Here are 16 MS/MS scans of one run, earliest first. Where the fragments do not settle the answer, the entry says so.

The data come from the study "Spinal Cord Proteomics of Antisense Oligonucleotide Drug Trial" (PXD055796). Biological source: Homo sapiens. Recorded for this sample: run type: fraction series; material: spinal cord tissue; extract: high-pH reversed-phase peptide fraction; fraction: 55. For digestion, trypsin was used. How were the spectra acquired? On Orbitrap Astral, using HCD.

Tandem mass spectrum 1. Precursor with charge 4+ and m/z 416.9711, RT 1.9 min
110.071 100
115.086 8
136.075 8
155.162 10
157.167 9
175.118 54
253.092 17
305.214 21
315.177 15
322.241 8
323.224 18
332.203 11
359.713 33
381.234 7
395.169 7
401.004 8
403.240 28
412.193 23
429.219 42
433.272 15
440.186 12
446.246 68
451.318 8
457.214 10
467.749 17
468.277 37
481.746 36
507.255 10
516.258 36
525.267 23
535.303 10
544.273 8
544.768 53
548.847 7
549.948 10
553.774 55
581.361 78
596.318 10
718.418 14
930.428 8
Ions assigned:
mz,ion
175.118,y1
332.203,y2
446.246,y3
468.277,b1
581.361,b2
718.418,b3
359.713,b3²⁺
481.746,b5²⁺
525.267,b6²⁺
553.774,b7²⁺
315.177,y2-NH3
429.219,y3-NH3
930.428,y8-NH3
516.258,b6-H2O²⁺
544.768,b7-H2O²⁺
253.092,int HD
110.071,imm H
136.075,imm Y
305.214,whole tag
Plausible peptides:
1. [TMTpro]-YLHDESGLNR[Deamidated]R (prob. 90%)
Mods: a TMTpro tag on the N-terminus and citrullination on R10; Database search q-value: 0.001; Organism: Homo sapiens; Precursor neutral mass: 1663.855 Da

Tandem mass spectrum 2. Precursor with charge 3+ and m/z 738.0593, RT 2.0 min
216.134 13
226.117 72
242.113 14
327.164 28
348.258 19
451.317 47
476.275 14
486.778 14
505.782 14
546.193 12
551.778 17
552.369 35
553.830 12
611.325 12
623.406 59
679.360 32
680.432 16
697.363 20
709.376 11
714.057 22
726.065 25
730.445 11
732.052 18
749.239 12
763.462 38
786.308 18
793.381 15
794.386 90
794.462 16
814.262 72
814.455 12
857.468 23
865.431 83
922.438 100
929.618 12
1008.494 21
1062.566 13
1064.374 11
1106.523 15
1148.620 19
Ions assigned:
mz,ion
451.317,y1
552.369,y2
623.406,y3
553.830,y7²⁺
679.360,b4
794.386,b5
865.431,b6
922.438,b7
1106.523,b9
348.258,a1
226.117,int AGP
242.113,int GPS
Plausible peptides:
1. [TMTpro]-ASSEDAGPSPQ[Deamidated]TRATK[TMTpro] (prob. 90%)
Mods: a TMTpro tag on the N-terminus, deamidation on Q11 and a TMTpro tag on K16; Organism: Homo sapiens; Precursor neutral mass: 2211.156 Da

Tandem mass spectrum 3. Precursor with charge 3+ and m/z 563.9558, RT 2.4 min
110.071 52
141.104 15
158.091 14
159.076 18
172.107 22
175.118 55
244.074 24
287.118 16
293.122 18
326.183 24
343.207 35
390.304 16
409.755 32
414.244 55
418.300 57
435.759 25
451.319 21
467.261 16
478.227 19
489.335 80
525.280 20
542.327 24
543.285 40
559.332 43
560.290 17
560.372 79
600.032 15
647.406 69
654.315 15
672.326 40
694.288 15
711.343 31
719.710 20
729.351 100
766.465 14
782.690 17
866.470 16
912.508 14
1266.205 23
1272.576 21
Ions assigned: no ion series assigned
Plausible peptides: no confident match
Precursor neutral mass: 1688.846 Da

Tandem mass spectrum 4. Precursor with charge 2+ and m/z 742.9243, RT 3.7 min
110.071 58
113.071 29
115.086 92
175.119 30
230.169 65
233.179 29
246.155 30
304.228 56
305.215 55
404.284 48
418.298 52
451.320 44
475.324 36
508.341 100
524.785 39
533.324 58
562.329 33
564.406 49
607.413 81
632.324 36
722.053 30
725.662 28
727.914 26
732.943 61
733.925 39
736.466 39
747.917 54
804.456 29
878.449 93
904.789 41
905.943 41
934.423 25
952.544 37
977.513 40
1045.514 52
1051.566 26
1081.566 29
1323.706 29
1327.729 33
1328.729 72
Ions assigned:
mz,ion
451.320,y1
508.341,y2
607.413,y3
736.466,y4
952.544,y6
418.298,b1
533.324,b2
878.449,b5
977.513,b6
733.925,precursor-H2O²⁺
305.215,whole tag
Plausible peptides:
1. [TMTpro]-IDSEEVGK[TMTpro] (prob. 99%)
Mods: a TMTpro tag on the N-terminus and a TMTpro tag on K8; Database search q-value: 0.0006; Organism: Homo sapiens; Precursor neutral mass: 1483.834 Da

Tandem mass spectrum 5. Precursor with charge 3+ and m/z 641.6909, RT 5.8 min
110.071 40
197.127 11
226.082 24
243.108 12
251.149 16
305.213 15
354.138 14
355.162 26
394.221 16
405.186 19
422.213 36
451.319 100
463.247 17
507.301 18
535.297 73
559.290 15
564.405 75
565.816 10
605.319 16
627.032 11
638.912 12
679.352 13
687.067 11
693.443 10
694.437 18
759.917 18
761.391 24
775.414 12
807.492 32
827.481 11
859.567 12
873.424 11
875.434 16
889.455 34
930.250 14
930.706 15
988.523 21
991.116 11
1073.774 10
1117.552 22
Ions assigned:
mz,ion
451.319,y1
564.405,y2
693.443,y3
807.492,y4
422.213,b4
535.297,b5
761.391,b7
889.455,b8
988.523,b9
405.186,b4-NH3
394.221,a4
507.301,a5
243.108,int QN
251.149,int LH
355.162,int PEQ
110.071,imm H
305.213,whole tag
Plausible peptides:
1. NGLHLPEQVQNEIK[TMTpro] (prob. 99%)
Mods: a TMTpro tag on K14; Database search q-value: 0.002; Organism: Homo sapiens; Precursor neutral mass: 1922.051 Da

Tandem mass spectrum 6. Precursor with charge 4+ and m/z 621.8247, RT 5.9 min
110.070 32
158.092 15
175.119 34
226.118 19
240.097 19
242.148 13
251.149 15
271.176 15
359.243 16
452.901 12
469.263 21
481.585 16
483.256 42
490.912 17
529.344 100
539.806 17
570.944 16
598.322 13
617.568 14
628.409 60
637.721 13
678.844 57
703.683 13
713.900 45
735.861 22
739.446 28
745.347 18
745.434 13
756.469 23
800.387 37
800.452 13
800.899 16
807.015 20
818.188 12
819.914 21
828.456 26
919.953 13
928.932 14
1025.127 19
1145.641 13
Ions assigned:
mz,ion
175.119,y1
359.243,y3
529.344,y5
628.409,y6
756.469,y7
828.456,b5
483.256,b6²⁺
539.806,b7²⁺
678.844,b9²⁺
452.901,b9³⁺
735.861,b10²⁺
490.912,b10³⁺
800.387,b11²⁺
928.932,b13²⁺
158.092,y1-NH3
271.176,y2-NH3
739.446,y7-NH3
819.914,y14-H2O²⁺
919.953,b13-H2O²⁺
800.452,a5
617.568,precursor-NH3⁴⁺
242.148,int GLA
251.149,int HL
110.070,imm H
Plausible peptides:
1. [TMTpro]-HIDSAHLYN[Deamidated]NEEQVGLAIR (prob. 90%)
Mods: a TMTpro tag on the N-terminus and deamidation on N9; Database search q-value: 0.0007; Precursor neutral mass: 2483.270 Da

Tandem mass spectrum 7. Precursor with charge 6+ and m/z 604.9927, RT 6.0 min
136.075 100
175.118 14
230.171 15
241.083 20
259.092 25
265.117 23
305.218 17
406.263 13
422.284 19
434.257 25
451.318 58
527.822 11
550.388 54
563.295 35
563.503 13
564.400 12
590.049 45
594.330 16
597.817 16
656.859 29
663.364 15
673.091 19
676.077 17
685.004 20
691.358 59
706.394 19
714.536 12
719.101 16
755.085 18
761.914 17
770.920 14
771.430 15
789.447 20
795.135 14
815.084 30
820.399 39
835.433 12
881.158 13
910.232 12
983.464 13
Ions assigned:
mz,ion
451.318,y1
550.388,y2
422.284,y5²⁺
590.049,y11³⁺
676.077,y13³⁺
719.101,y14³⁺
795.135,y16³⁺
881.158,y18³⁺
434.257,b1
563.295,b2
691.358,b3
820.399,b4
983.464,b5
406.263,a1
663.364,a3
241.083,int EE-H2O
259.092,int EE
136.075,imm Y
Plausible peptides:
1. [TMTpro]-EEQEYEEEVEEEPRPAAK[TMTpro]PPVVK[TMTpro] with an M+1 precursor (prob. 99%)
Mods: a TMTpro tag on the N-terminus, a TMTpro tag on K18 and a TMTpro tag on K23; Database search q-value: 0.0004; Organism: Homo sapiens; Precursor neutral mass: 3623.913 Da (M+1 peak)

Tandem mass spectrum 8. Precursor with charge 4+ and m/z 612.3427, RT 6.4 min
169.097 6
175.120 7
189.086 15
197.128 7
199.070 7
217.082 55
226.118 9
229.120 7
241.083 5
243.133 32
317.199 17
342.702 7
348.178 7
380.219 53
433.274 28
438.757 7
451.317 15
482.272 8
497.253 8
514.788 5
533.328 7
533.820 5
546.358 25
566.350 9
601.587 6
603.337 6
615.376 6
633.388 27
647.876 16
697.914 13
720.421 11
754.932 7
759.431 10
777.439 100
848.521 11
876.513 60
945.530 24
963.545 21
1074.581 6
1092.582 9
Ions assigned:
mz,ion
451.317,y1
566.350,y2
533.820,b4²⁺
647.876,b6²⁺
Plausible peptides:
1. [TMTpro]-K[TMTpro]EAELDVN[Deamidated]EELDK[TMTpro] with an M+1 precursor (prob. 40%)
Precursor neutral mass: 2445.342 Da (M+1 peak)

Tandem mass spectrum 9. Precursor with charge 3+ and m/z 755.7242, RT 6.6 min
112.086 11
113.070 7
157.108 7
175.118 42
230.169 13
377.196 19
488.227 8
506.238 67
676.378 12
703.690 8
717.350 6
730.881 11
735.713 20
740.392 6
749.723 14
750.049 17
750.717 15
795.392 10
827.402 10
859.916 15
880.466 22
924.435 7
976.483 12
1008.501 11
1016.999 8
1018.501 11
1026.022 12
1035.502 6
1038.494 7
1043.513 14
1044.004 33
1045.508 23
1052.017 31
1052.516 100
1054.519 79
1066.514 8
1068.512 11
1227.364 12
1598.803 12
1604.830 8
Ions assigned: no ion series assigned
Plausible peptides: unknown
Precursor neutral mass: 2264.151 Da

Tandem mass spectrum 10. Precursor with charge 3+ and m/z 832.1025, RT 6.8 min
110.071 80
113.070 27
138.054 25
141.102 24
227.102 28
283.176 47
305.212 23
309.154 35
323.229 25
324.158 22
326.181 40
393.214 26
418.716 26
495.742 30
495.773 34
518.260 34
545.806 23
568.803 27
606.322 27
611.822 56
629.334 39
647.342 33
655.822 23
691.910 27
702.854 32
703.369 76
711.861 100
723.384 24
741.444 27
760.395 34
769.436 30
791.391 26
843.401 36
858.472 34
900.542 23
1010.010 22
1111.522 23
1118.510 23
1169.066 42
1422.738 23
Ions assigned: no ion series assigned
Plausible peptides: unassigned
Precursor neutral mass: 2493.286 Da

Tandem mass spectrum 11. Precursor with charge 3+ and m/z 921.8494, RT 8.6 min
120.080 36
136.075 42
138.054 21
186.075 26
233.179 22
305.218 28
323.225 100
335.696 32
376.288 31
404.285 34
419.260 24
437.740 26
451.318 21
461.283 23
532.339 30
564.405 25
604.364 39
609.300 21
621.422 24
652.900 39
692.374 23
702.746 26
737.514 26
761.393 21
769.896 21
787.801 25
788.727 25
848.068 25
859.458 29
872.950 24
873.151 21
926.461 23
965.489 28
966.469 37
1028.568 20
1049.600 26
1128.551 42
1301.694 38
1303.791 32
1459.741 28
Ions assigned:
mz,ion
451.318,y1
564.405,y2
1303.791,y10
1459.741,b11
769.896,b12-H2O²⁺
Plausible peptides:
1. [TMTpro]-ATVAVSEEHC[Carbamidomethyl]APGATSVRAIK[TMTpro] with an M+1 precursor (prob. 35%)
2. [TMTpro]-NILSRLANRAPEPTPQQVAQQQ (prob. 15%)
More than one sequence is compatible with the scan.
Precursor neutral mass: 2762.526 Da (M+1 peak)

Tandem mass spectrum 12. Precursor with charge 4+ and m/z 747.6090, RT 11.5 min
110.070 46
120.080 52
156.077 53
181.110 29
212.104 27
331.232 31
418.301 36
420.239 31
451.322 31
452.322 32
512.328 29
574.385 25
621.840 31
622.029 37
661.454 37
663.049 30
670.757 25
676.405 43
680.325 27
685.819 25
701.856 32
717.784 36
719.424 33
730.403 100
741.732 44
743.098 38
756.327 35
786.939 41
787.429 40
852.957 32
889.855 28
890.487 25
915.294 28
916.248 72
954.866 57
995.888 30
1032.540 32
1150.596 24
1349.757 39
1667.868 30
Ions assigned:
mz,ion
451.322,y1
661.454,y3
331.232,y3²⁺
420.239,b1
730.403,b4
743.098,precursor-NH3⁴⁺
120.080,imm F
Plausible peptides:
1. [TMTpro]-DVPNPNQDDDDDEGFSFNPLK[TMTpro] with an M+1 precursor (prob. 60%)
Precursor neutral mass: 2986.407 Da (M+1 peak)

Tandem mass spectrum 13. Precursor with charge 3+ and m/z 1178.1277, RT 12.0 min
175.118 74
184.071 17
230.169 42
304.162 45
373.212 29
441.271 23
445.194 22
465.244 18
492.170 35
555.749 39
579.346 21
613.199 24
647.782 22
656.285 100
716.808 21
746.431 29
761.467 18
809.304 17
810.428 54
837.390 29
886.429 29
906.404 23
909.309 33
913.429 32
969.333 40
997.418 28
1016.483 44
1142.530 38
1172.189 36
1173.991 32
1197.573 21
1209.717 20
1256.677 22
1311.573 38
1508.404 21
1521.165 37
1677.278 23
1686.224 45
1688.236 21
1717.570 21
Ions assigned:
mz,ion
175.118,y1
304.162,y2
809.304,y7
969.333,y8
465.244,b1
837.390,b5
997.418,b6
1311.573,b9
1717.570,y14-H2O
492.170,int DFDN
Plausible peptides:
1. [TMTpro]-C[Carbamidomethyl]SNGNC[Carbamidomethyl]INSIWWC[Carbamidomethyl]DFDNDC[Carbamidomethyl]GDMSDER with an M+1 precursor (prob. 90%)
Mods: a TMTpro tag on the N-terminus, carbamidomethylation on C1, carbamidomethylation on C6, carbamidomethylation on C13 and carbamidomethylation on C19; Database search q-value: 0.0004; Organism: Homo sapiens; Precursor neutral mass: 3531.361 Da (M+1 peak)

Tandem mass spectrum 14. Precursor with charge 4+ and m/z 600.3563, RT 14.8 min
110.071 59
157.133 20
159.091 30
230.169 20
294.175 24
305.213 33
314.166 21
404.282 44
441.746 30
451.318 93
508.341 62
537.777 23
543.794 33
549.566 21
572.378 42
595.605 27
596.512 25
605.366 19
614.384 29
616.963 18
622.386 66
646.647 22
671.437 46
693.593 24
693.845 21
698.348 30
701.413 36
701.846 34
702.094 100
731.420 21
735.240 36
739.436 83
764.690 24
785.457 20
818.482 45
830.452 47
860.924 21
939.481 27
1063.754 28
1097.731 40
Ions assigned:
mz,ion
451.318,y1
508.341,y2
622.386,y3
404.282,b1
572.378,b3
671.437,b4
1097.731,b8
739.436,b11²⁺
605.366,y3-NH3
110.071,imm H
159.091,imm W
305.213,whole tag
Plausible peptides:
1. [TMTpro]-VVS[Dehydrated]VLTVLHQDWLNGK[TMTpro] (prob. 85%)
Mods: a TMTpro tag on the N-terminus, dehydration on S3 and a TMTpro tag on K16; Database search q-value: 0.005; Precursor neutral mass: 2397.396 Da

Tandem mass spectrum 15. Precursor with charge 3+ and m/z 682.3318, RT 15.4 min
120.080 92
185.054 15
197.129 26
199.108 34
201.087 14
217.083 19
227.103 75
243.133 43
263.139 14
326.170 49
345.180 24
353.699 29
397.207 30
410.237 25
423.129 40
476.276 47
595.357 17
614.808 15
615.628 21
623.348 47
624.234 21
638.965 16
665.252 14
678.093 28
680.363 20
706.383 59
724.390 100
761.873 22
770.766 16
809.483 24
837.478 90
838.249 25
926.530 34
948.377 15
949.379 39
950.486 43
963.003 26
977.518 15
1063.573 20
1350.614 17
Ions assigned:
mz,ion
476.276,b2
623.348,b3
724.390,b4
837.478,b5
1063.573,b7
243.133,y2-H2O
665.252,y5-H2O
706.383,b4-H2O
595.357,a3
809.483,a5
199.108,int PE-CO
201.087,int AE
227.103,int PE
326.170,int PEV
397.207,int PEVA
423.129,int C[Carbamidomethyl]FD
120.080,imm F
Plausible peptides:
1. [TMTpro]-GNFTLPEVAEC[Carbamidomethyl]FDEI (prob. 90%)
Mods: a TMTpro tag on the N-terminus and carbamidomethylation on C11; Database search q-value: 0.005; Organism: Homo sapiens; Precursor neutral mass: 2043.974 Da

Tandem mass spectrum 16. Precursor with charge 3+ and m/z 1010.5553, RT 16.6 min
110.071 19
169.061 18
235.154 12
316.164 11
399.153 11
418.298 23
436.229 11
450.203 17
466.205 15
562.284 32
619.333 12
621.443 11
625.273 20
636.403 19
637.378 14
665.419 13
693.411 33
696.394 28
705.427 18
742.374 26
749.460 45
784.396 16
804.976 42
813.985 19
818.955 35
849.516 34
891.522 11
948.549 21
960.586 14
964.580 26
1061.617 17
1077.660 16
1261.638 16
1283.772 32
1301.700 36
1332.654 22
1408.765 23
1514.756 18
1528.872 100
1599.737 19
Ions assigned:
mz,ion
619.333,y5
1261.638,y11
1332.654,y12
418.298,b1
964.580,b6
1077.660,b7
749.460,b11²⁺
1514.756,y14-NH3
804.976,b12-NH3²⁺
960.586,b16-H2O²⁺
436.229,int HGLQ
110.071,imm H
Plausible peptides:
1. [TMTpro]-LVNLYGLLHGLQAAVAQQDTLMEAR with an M+1 precursor (prob. 75%)
Precursor neutral mass: 3028.644 Da (M+1 peak)